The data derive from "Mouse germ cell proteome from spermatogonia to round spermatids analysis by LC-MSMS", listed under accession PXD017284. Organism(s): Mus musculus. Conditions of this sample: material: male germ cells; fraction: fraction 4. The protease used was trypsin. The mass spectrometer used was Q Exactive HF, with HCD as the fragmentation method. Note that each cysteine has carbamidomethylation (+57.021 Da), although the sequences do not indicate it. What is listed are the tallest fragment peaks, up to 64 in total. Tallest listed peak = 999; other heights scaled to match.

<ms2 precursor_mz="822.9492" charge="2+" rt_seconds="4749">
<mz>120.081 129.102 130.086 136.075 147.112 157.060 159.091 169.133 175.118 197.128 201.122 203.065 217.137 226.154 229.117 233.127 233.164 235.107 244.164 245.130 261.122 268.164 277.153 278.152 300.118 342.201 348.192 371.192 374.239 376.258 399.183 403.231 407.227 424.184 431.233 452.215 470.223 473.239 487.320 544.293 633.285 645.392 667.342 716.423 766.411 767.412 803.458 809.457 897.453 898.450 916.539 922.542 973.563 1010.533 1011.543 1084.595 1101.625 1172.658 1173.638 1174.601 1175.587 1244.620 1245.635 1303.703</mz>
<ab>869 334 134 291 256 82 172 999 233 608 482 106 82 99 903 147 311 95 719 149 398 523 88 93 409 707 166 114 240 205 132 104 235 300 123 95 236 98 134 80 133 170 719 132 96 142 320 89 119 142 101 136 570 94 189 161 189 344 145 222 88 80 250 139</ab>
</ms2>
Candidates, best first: {"DLLMAQGLSASALGGLK": "99%"}
Intensity explained: 33%; Cleavages seen: 12 of 16; Protein: Kinesin-like protein KIF1C (Kif1c, O35071); Position in protein: 375-391; Neutral mass: 1643.884 Da; Stretches of unproven order: D1-L2, S11-A12, G14-L16
Matched peaks: {"y_1-H2O": 129.102, "y_1-NH3": 130.086, "y_1": 147.112, "a_2": 201.122, "b_2": 229.117, "b_3": 342.201, "y_4": 374.239, "b_4": 473.239, "y_5": 487.320, "y_7": 645.392, "y_8": 716.423, "y_9": 803.458, "y_10": 916.539, "y_11": 973.563, "y_12-NH3": 1084.595, "y_12": 1101.625, "y_13": 1172.658, "y_14": 1303.703}